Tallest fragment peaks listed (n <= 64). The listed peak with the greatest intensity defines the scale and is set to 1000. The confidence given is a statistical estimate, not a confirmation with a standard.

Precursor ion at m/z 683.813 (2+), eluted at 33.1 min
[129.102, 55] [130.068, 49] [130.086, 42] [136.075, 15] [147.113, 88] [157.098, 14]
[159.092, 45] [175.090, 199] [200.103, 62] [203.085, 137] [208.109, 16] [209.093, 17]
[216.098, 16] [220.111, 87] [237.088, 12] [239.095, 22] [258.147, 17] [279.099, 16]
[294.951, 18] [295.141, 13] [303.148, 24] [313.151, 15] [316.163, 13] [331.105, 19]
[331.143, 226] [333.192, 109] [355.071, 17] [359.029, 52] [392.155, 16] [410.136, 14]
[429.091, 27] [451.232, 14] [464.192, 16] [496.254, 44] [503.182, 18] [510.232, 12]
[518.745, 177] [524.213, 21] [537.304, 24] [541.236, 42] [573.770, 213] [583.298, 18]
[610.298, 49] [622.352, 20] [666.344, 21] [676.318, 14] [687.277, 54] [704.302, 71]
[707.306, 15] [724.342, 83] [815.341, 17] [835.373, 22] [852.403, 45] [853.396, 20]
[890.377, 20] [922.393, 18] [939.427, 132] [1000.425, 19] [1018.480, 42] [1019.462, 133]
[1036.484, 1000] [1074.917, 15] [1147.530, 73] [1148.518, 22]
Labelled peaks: 147.113 = y1 | 333.192 = y2 | 496.254 = y3 | 610.298 = y4 | 724.342 = y5 | 852.403 = y6 | 939.427 = y7 | 1036.484 = y8 | 518.745 = y8^2 | 203.085 = b2 | 331.143 = b3 | 129.102 = y1-H2O | 130.086 = y1-NH3 | 316.163 = y2-NH3 | 835.373 = y6-NH3 | 1018.480 = y8-H2O | 1019.462 = y8-NH3 | 510.232 = y8-NH3^2 | 573.770 = y9-H2O^2 | 175.090 = a2 | 303.148 = a3 | 200.103 = int. AQ | 216.098 = int. SQ | 295.141 = int. QPS-H2O | 313.151 = int. QPS | 392.155 = int. NNY | 464.192 = int. NYW | 541.236 = int. PSQNN | 704.302 = int. PSQNNY | 136.075 = immonium Y | 159.092 = immonium W
Possible sequences:
  MAQPSQNNYWK [99%]
Chemical formula: C60H87N17O18S | Calculated monoisotopic mass: 1365.6136 Da | Cleavages seen: 9 of 10 | Organism: Homo sapiens | Precursor neutral mass: 1365.611 Da

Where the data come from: This one is from Homo sapiens. Precursor fragmentation: HCD.